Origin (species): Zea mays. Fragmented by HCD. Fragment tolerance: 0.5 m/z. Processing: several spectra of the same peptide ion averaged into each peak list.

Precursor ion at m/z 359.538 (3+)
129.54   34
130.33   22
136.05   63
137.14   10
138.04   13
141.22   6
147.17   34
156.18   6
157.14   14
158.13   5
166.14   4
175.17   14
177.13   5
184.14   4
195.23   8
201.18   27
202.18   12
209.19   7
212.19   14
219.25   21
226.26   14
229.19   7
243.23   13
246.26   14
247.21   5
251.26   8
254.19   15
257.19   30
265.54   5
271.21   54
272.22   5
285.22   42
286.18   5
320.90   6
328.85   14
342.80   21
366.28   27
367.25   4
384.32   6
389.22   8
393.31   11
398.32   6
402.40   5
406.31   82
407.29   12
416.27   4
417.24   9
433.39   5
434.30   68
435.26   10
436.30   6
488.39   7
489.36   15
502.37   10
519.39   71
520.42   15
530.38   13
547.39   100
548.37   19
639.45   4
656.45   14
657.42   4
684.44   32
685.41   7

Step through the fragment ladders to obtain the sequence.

The precursor is at m/z 359.538, its charge is 3+, and its neutral mass is 1075.592 Da.

Start at 19.018 (water plus a proton) and follow the y series from the C-terminus:
y1 147.17: +128.15 = K/Q
y2 246.26: +99.09 = V
y3 393.31: +147.05 = F
y4 530.38: +137.07 = H
MH+ minus the last y ion: 546.22 = an unassigned stretch

b series from the N-terminal end, starting value H+ (1.007):
b2 271.21: +270.20 = a mass that would fit N + R
b3 434.30: +163.09 = Y
b4 547.39: +113.09 = L/I
b5 684.44: +137.05 = H
Gap from the last b ion to MH+ - H2O: 374.15 = an unassigned stretch

From these steps alone: <gap 270.20>YLHFV(K/Q). I and L are not distinguished.

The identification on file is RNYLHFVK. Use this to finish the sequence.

270.20: RN, 270.144 by calculation
Calculated mass 1075.593 Da; observed 1075.592 Da.

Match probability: 99%
Explained peaks: 136.05 [immonium Y], 147.17 [y1], 243.23 [a2], 246.26 [y2], 254.19 [b2-NH3], 271.21 [b2], 342.80 [b5++], 393.31 [y3], 406.31 [a3], 417.24 [b3-NH3], 434.30 [b3], 435.26 [b3 13C], 530.38 [y4], 547.39 [b4], 548.37 [b4 13C], 684.44 [b5], 685.41 [b5 13C]